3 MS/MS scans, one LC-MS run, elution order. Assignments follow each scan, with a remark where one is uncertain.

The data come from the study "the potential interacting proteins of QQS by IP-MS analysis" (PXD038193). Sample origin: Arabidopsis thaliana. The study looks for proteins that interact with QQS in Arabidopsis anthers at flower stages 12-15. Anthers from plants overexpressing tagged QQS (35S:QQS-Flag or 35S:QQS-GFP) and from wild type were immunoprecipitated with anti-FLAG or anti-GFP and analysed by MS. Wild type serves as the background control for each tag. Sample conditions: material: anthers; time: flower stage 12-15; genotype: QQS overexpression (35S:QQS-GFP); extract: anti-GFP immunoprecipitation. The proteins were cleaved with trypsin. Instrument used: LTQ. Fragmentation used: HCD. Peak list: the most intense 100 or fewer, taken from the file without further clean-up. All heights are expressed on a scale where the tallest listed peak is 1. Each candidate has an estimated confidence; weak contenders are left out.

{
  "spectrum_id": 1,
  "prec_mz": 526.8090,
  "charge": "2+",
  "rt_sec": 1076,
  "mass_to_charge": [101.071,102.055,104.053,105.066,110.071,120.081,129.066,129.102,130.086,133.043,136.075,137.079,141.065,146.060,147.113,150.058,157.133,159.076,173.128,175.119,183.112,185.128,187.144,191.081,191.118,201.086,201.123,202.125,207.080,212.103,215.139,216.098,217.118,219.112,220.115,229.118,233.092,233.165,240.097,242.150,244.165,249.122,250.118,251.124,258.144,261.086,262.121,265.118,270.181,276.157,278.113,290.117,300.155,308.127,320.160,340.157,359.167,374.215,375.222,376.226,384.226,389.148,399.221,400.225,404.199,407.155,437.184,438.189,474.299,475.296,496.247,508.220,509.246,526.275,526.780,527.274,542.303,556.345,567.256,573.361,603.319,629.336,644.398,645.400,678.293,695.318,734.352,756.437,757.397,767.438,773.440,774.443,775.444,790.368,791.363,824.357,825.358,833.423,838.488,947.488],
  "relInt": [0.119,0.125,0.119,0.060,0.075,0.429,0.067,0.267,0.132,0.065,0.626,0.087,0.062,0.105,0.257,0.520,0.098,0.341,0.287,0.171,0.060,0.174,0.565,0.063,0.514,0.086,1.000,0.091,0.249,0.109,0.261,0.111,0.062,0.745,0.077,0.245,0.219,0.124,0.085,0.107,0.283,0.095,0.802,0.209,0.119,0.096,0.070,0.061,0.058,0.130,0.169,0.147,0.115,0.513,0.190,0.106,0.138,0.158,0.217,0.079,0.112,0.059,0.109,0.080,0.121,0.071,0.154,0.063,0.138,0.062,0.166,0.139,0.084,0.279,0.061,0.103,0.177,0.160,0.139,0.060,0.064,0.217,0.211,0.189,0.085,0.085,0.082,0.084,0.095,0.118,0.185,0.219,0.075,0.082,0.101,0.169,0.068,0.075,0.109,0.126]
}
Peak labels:
y1+ 147.113
y5+ 556.345
y7+ 767.438
y7++ 384.226
y8+ 838.488
b2+ 215.139
y1-H2O+ 129.102
y1-NH3+ 130.086
y2-NH3+ 258.144
a2+ 187.144
Imm-Q 101.071
Match: TIAPNPIAQK
Estimated probability: 40%

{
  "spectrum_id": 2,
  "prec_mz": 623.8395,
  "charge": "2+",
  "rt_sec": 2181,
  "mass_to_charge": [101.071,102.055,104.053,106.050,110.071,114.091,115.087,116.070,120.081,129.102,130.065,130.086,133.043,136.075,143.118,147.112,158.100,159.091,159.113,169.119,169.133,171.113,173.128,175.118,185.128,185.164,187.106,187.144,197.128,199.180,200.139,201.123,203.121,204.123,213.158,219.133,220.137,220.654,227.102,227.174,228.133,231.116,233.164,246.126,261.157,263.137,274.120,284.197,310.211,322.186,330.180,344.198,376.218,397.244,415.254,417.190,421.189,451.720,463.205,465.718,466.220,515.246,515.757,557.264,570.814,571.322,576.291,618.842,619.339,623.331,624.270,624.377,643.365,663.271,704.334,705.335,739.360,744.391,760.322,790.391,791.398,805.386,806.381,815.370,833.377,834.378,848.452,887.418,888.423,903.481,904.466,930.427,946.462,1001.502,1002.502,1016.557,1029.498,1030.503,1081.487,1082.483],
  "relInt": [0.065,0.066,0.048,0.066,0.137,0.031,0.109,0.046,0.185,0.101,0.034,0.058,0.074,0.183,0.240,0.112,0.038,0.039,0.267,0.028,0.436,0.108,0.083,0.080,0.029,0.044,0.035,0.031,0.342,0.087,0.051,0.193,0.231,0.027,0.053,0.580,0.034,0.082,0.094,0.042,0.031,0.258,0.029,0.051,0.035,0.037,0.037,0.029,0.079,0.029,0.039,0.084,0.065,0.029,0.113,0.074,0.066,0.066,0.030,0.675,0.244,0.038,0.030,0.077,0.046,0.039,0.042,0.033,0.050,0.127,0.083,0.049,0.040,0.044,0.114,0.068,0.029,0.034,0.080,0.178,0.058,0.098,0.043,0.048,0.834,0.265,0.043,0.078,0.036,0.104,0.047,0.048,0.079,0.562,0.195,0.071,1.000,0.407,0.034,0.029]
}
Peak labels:
y1+ 147.112
y4+ 376.218
y8+ 790.391
y9+ 903.481
y10+ 1016.557
b2+ 231.116
b3+ 344.198
y1-H2O+ 129.102
y1-NH3+ 130.086
a2+ 203.121
Imm-E 102.055
Imm-M 104.053
a2+ 13C 204.123
y8+ 13C 791.398
Match: MVILGEEVAASK
Estimated probability: 60%

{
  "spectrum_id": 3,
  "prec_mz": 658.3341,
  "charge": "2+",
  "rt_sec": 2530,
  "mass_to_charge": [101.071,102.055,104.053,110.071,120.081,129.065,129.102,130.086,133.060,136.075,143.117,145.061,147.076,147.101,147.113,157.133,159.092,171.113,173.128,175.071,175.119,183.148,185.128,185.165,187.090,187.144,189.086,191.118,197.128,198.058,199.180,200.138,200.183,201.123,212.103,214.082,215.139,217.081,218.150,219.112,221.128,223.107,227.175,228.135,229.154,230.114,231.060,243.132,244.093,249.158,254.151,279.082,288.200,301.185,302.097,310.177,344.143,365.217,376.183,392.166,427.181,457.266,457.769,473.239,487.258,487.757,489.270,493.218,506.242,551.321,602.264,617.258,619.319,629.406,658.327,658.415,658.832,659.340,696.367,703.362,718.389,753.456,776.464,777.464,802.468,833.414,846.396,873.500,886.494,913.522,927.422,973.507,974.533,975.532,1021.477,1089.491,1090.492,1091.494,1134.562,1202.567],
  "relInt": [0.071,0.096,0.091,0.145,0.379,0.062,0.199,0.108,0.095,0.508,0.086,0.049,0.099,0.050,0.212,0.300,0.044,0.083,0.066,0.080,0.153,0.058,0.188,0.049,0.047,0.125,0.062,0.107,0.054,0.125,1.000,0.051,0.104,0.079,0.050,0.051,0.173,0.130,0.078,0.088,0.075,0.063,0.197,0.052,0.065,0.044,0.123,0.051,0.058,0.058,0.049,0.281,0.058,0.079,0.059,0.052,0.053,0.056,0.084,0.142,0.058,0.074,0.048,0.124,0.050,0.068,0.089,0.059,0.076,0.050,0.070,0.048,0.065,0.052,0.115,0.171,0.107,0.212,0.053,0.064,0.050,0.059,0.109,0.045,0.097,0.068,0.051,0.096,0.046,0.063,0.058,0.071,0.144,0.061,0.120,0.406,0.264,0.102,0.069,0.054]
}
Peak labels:
y1+ 147.113
y2+ 310.177
y3+ 473.239
y6+ 846.396
y9+ 1089.491
y10+ 1202.567
b2+ 227.175
y1-H2O+ 129.102
y1-NH3+ 130.086
b7-H2O+ 696.367
a2+ 199.180
int IGG 228.135
int GGE 244.093
Imm-E 102.055
Imm-M 104.053
Imm-Y 136.075
a2+ 13C 200.183
y9+ 13C 1090.492
y9+ 13C2 1091.494
Match: IIGGEMLEYYK
Estimated probability: 99%
Modified residues: none | Calculated mass: 1314.6530 Da | Explained intensity: 34% | Termini: one end was not made by the enzyme